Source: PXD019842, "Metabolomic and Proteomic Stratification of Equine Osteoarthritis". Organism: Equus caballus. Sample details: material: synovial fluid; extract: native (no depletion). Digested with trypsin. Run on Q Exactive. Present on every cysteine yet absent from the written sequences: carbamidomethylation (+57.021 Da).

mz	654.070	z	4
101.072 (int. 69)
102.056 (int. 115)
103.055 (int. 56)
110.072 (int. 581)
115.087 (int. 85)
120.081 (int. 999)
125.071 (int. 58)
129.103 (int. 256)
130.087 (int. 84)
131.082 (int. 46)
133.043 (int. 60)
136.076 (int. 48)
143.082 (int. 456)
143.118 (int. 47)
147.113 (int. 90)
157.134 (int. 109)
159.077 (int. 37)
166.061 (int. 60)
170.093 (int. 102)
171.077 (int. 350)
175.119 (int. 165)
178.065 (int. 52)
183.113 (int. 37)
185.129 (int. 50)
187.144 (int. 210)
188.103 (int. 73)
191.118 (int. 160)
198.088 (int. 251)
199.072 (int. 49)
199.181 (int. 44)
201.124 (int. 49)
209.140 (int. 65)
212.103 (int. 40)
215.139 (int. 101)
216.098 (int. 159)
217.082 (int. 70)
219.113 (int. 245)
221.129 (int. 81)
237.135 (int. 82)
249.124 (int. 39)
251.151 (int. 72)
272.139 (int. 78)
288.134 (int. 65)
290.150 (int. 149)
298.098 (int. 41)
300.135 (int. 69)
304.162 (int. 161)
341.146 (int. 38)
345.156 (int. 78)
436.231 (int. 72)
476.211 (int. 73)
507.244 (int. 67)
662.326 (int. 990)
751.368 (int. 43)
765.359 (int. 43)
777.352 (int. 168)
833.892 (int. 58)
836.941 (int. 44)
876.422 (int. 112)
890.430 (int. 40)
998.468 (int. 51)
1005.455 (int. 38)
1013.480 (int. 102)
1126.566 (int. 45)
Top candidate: GTFAQLSELHCDKLHVDPENFR (0.99)
Elemental formula: C114H173N33O36S; Bond coverage: 12 of 21; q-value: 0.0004; Residues the ladder does not order: G1-T2, F3-L6, S7-E8, C11-K13, P18-E19, N20-F21
Peaks accounted for:
101.072 (int. 69) <imm(Q)>
102.056 (int. 115) <imm(E)>
103.055 (int. 56) <none>
110.072 (int. 581) <imm(H)>
115.087 (int. 85) <none>
120.081 (int. 999) <imm(F)>
125.071 (int. 58) <none>
129.103 (int. 256) <none>
130.087 (int. 84) <none>
131.082 (int. 46) <a2>
133.043 (int. 60) <imm(C(cam))>
136.076 (int. 48) <none>
143.082 (int. 456) <none>
143.118 (int. 47) <none>
147.113 (int. 90) <none>
157.134 (int. 109) <none>
159.077 (int. 37) <b2>
166.061 (int. 60) <none>
170.093 (int. 102) <none>
171.077 (int. 350) <none>
175.119 (int. 165) <y1>
178.065 (int. 52) <none>
183.113 (int. 37) <int LS-H2O>
185.129 (int. 50) <none>
187.144 (int. 210) <none>
188.103 (int. 73) <none>
191.118 (int. 160) <int FA-CO>
198.088 (int. 251) <none>
199.072 (int. 49) <int SE-H2O>
199.181 (int. 44) <none>
201.124 (int. 49) <int LS>
209.140 (int. 65) <int HV-CO>
212.103 (int. 40) <none>
215.139 (int. 101) <none>
216.098 (int. 159) <none>
217.082 (int. 70) <int SE>
219.113 (int. 245) <int FA>
221.129 (int. 81) <int TF-CO>
237.135 (int. 82) <int HV>
249.124 (int. 39) <int TF>
251.151 (int. 72) <int LH>
272.139 (int. 78) <none>
288.134 (int. 65) <b3-H2O>
290.150 (int. 149) <none>
298.098 (int. 41) <int HC>
300.135 (int. 69) <none>
304.162 (int. 161) <none>
341.146 (int. 38) <int PEN>
345.156 (int. 78) <none>
436.231 (int. 72) <y3>
476.211 (int. 73) <none>
507.244 (int. 67) <y8^2>
662.326 (int. 990) <y5>
751.368 (int. 43) <none>
765.359 (int. 43) <y12^2>
777.352 (int. 168) <y6>
833.892 (int. 58) <y13^2>
836.941 (int. 44) <none>
876.422 (int. 112) <y7>
890.430 (int. 40) <y14^2>
998.468 (int. 51) <y16^2>
1005.455 (int. 38) <none>
1013.480 (int. 102) <y8>
1126.566 (int. 45) <y9>